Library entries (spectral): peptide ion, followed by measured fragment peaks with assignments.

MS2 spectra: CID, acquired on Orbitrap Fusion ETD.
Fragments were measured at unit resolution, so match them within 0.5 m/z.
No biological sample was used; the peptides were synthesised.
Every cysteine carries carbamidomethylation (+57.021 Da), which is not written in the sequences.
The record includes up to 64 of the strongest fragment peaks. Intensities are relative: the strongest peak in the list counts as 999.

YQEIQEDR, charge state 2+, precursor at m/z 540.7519
175.13  25 [y1]
181.12  78
258.12  20
275.11  100 [b2-NH3]
276.14  11
290.19  55 [y2]
292.20  391 [b2]
293.17  44
404.21  13
419.25  102 [y3]
420.23  14 [y3 isotope]
421.19  161 [b3]
422.11  34 [b3 isotope]
450.26  22 [y7-H2O++]
450.87  17
459.47  48 [y7++]
506.31  31 [a4]
509.44  12
517.28  22 [b4-NH3]
518.41  17
523.25  113
523.86  111
529.29  22 [y4-H2O]
530.36  19
531.61  62
532.41  308
534.27  56 [b4]
547.33  180 [y4]
548.28  42 [y4 isotope]
660.34  255 [y5]
661.31  65 [y5 isotope]
662.29  46 [b5]
663.33  11 [b5 isotope]
771.42  26 [y6-H2O]
772.46  14 [y6-H2O isotope]
789.38  999 [y6]
790.35  310 [y6 isotope]
791.34  46 [b6]
792.33  16 [b6 isotope]
900.41  13
906.39  31 [b7]
917.37  15
Match confidence: very strong, 99%

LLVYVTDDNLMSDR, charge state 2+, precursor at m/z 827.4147
326.18  73 [b3]
377.20  113 [y3]
461.41  56 [a4]
475.29  65
489.37  86 [b4]
508.29  124 [y4]
560.39  70 [a5]
588.37  144 [b5]
609.37  85
623.37  57
664.69  69 [y11++]
671.53  62 [b6-H2O]
691.72  67
692.53  59
696.42  60
705.52  73
714.45  233 [y12++]
722.45  177
733.45  57
735.40  96 [y6]
742.43  60
752.47  84
754.34  56
763.53  87
770.61  69
782.07  73
783.30  102
784.32  84
785.26  93
787.16  62
790.67  133
791.48  64
792.36  71
793.74  111
795.06  373
796.11  175
797.00  102
799.32  862
799.94  809
801.35  59
803.60  68
804.70  194
805.36  173
806.00  121
809.43  607
810.53  186
812.27  60
818.20  999 [p-H2O++]
818.94  249
819.56  89
850.46  65 [y7]
965.38  189 [y8]
966.44  70 [y8 isotope]
1066.42  617 [y9]
1067.42  179 [y9 isotope]
1146.56  99 [b10]
1147.61  65
1165.50  241 [y10]
1166.52  104 [y10 isotope]
1277.65  72 [b11]
1278.63  65 [b11 isotope]
1328.51  219 [y11]
1329.61  119 [y11 isotope]
1393.60  61
Match confidence: very strong, 99%

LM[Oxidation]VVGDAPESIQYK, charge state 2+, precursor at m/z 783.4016
261.11  75 [b2]
360.15  149 [b3]
401.32  130
438.32  74 [y3]
459.23  123 [b4]
631.30  91 [b6]
636.28  125
637.33  178
638.33  129 [y5]
639.47  66 [y5 isotope]
670.36  94
674.49  65
684.39  105 [b7-H2O]
690.48  76
701.40  91
702.37  219 [b7]
718.54  107
719.35  83
726.12  78
727.12  98 [y13++]
732.68  66
734.52  65
738.59  91
739.41  118
741.44  88
742.52  159
743.51  99
744.48  65
747.35  102
750.82  221
751.75  530
752.96  102
754.02  74
755.15  135
756.05  105
757.08  63
757.97  72
760.20  67
761.18  364
761.96  218
765.21  450
766.12  388
767.18  85
774.14  999 [p-H2O++]
775.01  605
822.36  80
824.45  83
864.41  402 [y7]
865.45  164 [y7 isotope]
928.47  77 [b9]
929.45  78
935.47  201 [y8]
936.49  67 [y8 isotope]
1050.49  105 [y9]
1107.50  540 [y10]
1108.50  239 [y10 isotope]
1109.54  70
1110.53  76 [b11-H2O]
1128.60  99 [b11]
1206.59  227 [y11]
1207.58  104 [y11 isotope]
1256.53  67 [b12]
1305.63  187 [y12]
1306.62  116 [y12 isotope]
Match confidence: very strong, 99%